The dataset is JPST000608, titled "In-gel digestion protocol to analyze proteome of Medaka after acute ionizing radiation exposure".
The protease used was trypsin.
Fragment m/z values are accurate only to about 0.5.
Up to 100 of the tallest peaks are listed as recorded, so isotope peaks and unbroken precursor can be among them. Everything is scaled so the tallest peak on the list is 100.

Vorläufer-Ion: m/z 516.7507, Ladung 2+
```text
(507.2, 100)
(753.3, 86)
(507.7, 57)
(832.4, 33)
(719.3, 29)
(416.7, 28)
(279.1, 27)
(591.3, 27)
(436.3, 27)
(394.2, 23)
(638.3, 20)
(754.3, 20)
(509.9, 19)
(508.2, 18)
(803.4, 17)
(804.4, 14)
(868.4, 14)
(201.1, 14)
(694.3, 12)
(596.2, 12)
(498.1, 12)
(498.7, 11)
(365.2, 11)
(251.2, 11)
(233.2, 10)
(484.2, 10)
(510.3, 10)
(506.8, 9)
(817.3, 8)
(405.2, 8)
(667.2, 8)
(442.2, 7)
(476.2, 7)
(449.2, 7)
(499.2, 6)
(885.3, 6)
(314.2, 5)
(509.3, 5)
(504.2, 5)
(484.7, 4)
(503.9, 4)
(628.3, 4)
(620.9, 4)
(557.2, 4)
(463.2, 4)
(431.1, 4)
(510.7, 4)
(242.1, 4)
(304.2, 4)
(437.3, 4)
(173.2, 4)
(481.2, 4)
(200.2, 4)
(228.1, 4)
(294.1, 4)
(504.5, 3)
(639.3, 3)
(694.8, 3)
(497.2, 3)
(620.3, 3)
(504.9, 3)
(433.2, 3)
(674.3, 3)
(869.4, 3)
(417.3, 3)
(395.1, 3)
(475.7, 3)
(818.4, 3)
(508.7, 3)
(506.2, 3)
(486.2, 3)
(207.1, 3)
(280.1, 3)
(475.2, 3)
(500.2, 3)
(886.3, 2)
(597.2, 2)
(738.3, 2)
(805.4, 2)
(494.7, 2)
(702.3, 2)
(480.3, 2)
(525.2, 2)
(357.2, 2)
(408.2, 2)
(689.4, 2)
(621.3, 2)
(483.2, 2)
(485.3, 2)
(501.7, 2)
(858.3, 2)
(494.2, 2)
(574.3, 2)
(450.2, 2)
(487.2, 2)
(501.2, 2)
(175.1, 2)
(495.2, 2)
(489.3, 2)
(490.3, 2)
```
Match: AELQDATER
Reliability: secure
Other candidates: none
Calculated monoisotopic mass: 1031.4884 Da; Precursor error: -1.5 ppm; Share of listed intensity explained: 30%; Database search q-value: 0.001; Neutral mass: 1031.487 Da
Explained peaks:
173.2: a2
175.1: y1
201.1: b2
304.2: y2
314.2: b3
405.2: y3
416.7: y7²⁺
442.2: b4
476.2: y4
507.2: prec-H2O²⁺
557.2: b5
574.3: y5-NH3
591.3: y5
628.3: b6
702.3: y6-NH3
719.3: y6
832.4: y7
858.3: b8